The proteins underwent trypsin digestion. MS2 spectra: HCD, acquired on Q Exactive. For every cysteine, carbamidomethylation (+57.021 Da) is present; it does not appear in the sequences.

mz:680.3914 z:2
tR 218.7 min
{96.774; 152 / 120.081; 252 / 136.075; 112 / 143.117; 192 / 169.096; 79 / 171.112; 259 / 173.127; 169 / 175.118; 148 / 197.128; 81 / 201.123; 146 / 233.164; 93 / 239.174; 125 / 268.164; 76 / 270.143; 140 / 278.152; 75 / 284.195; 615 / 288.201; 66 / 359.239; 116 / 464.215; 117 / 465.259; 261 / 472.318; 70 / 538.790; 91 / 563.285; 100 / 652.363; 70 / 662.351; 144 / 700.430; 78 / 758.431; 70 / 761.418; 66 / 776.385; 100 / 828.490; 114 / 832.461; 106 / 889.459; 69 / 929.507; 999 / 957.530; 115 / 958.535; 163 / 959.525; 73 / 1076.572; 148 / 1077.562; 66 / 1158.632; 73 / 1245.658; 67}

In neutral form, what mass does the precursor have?
The neutral mass is 1358.768 Da, from (m/z − 1.00728) × 2.

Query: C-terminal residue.
K (lysine).

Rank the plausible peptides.
GLLFPAVVVGEMK, fairly confident, 90%

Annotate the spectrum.
929.507 (y9); 284.195 (b3); 465.259 (y9++); 171.112 (b2); 120.081 (F immonium); 143.117 (a2); 1076.572 (y10); 662.351 (y6); 464.215 (y4); 832.461 (y8); 563.285 (y5); 538.790 (y10++); 169.096 (int. PA); 268.164 (int. PAV); 278.152 (y2); 761.418 (y7)